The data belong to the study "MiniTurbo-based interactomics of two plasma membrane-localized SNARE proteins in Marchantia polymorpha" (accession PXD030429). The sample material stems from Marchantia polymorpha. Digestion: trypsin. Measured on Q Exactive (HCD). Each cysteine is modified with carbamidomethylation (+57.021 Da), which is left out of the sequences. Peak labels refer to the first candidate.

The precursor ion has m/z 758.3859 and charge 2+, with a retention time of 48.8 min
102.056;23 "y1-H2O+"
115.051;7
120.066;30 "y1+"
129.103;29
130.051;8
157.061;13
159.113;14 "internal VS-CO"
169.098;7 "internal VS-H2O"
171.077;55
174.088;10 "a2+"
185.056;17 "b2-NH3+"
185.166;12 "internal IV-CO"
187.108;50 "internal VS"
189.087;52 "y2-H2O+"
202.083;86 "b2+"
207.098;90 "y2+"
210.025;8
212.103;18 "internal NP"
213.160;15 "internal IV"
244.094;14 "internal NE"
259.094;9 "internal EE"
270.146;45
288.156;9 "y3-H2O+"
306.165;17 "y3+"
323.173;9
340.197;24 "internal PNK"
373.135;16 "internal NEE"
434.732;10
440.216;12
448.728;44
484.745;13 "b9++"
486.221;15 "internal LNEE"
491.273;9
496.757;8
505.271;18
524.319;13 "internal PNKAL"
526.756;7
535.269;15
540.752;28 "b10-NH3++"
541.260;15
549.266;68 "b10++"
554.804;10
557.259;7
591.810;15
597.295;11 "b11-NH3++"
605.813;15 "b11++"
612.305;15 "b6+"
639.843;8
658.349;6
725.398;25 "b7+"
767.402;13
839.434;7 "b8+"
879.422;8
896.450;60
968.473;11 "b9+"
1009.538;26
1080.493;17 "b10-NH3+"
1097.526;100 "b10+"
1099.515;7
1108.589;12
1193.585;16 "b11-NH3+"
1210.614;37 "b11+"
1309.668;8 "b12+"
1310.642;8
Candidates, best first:
  SNPNKALNEEIVST | 99%
Mods: none
Formula: C63H106N18O25
Calculated monoisotopic mass: 1514.7577 Da
Cleavages seen: 9 of 13
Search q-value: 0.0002
From protein: Lunapark zinc ribbon domain-containing protein (AXG93_3217s1540, A0A176VWK3)
Location: 412-425
Protein's organism: Marchantia polymorpha